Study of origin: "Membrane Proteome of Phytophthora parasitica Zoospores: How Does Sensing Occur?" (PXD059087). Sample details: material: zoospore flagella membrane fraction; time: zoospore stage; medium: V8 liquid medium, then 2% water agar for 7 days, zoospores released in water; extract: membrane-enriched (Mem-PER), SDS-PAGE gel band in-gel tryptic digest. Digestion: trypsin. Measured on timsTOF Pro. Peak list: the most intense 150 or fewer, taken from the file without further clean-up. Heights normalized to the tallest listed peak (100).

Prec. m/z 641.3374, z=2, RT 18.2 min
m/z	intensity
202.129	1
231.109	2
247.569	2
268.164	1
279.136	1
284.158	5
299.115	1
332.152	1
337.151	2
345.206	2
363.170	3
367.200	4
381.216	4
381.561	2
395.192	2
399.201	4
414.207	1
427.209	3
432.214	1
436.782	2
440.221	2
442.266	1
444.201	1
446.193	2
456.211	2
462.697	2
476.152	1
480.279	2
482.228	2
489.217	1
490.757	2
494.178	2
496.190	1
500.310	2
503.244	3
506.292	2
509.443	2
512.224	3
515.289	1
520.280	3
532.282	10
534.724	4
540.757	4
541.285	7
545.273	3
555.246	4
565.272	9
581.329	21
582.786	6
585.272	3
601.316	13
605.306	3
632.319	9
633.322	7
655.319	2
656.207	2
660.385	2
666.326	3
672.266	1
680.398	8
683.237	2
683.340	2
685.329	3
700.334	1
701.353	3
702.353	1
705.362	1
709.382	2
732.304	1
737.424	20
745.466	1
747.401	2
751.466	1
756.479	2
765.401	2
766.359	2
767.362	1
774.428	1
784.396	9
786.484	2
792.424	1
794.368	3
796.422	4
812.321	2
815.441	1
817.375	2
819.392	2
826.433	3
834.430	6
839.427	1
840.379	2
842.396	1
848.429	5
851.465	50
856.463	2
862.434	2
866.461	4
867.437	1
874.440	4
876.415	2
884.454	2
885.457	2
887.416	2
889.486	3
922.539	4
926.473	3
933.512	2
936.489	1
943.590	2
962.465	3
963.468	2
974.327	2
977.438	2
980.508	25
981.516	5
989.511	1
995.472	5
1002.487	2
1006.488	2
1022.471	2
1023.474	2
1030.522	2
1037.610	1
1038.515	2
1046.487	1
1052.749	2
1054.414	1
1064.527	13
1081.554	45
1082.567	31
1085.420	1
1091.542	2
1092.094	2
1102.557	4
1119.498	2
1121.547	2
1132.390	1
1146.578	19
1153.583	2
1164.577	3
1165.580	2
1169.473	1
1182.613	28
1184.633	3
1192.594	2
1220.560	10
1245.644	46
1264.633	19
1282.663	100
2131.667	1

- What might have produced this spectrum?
  VTTENGVTVFSK
Confidence: 0.99
Close rivals: none

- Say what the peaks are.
  851.465 -> y8 | 1081.554 -> y10 | 1182.613 -> y11 | 980.508 -> y9 | 581.329 -> y5 | 737.424 -> y7 | 1064.527 -> y10-NH3 | 532.282 -> y10-H2O 2+ | 784.396 -> b8-H2O | 680.398 -> y6 | 541.285 -> y10 2+ | 834.430 -> y8-NH3 | 981.516 -> y9 isotope | 284.158 -> b3-H2O | 381.216 -> y3 | 701.353 -> b7 | 1164.577 -> y11-H2O | 490.757 -> y9 2+ | 480.279 -> y4 | 1165.580 -> y11-H2O isotope | 884.454 -> b9-NH3 | 885.457 -> b9-NH3 isotope | 446.193 -> internal-TTEN | 1030.522 -> b10-H2O | 683.340 -> b7-H2O | 702.353 -> b7 isotope